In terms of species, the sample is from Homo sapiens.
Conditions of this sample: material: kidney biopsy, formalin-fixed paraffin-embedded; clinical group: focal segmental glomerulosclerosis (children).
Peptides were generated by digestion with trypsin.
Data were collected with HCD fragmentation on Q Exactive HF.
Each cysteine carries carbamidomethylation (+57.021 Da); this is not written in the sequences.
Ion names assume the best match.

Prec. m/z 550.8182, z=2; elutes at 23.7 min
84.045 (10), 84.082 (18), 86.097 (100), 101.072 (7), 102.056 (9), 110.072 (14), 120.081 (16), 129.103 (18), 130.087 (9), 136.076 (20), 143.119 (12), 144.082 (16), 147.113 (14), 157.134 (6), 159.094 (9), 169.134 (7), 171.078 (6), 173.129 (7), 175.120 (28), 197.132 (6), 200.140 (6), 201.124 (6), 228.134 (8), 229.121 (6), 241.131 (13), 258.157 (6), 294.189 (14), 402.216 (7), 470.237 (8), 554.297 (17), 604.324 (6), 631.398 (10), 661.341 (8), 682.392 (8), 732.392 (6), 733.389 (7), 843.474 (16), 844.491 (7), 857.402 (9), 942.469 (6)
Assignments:
175.120  y1
631.398  y5
843.474  y7
258.157  b2
470.237  b4
682.392  b6
402.216  y3-NH3
241.131  b2-NH3
86.097  imm(L/I)
120.081  imm(F)
Possible peptides:
  TRPDVLPFR (98%)
Modified residues: none; Mass error: +7.3 ppm; From protein: Cingulin-like protein 1 (CGNL1, Q0VF96); Location: 271-279; Species: Homo sapiens; Observed mass: 1099.622 Da